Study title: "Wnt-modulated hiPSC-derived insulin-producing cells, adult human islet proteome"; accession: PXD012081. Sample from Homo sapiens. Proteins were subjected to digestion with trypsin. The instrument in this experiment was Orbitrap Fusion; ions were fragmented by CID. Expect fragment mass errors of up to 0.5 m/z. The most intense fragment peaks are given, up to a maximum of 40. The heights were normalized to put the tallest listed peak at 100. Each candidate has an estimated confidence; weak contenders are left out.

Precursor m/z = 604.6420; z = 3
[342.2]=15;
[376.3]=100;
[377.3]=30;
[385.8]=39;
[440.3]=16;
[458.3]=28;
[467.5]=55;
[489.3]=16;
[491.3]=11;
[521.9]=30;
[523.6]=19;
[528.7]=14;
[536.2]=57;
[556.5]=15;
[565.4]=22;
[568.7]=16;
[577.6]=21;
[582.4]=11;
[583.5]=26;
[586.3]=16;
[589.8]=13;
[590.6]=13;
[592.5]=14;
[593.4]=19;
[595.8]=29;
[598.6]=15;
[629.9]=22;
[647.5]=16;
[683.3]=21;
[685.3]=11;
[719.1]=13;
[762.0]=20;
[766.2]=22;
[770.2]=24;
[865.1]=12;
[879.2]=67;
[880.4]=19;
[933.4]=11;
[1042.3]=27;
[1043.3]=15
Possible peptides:
1. (tmt)-YLEMIYSM(ox)C(cam)K(tmt) (prob. 99%)
PTMs: a TMT 6/10/11-plex tag on the N-terminus, oxidation on M8, carbamidomethylation on C9 and a TMT 6/10/11-plex tag on K10
Formula: C75[13C]8H132N14[15N]2O22S3
Theoretical neutral mass: 1810.9073 Da
Precursor error: -1.7 ppm
Bonds covered: 6 of 9
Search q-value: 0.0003
Assignments:
| m/z | ion |
|---|---|
| 376.3 | y1 |
| 536.2 | y2 |
| 683.3 | y3 |
| 342.2 | y3++ |
| 770.2 | y4 |
| 385.8 | y4++ |
| 933.4 | y5 |
| 467.5 | y5++ |
| 523.6 | y6++ |
| 766.2 | b4 |
| 879.2 | b5 |
| 440.3 | b5++ |
| 1042.3 | b6 |
| 521.9 | b6++ |
| 565.4 | b7++ |
| 719.1 | b9++ |
| 629.9 | b8-H2O++ |
| 598.6 | prec-H2O+++ |
| 377.3 | y1 M+1 |
| 880.4 | b5 M+1 |
| 1043.3 | b6 M+1 |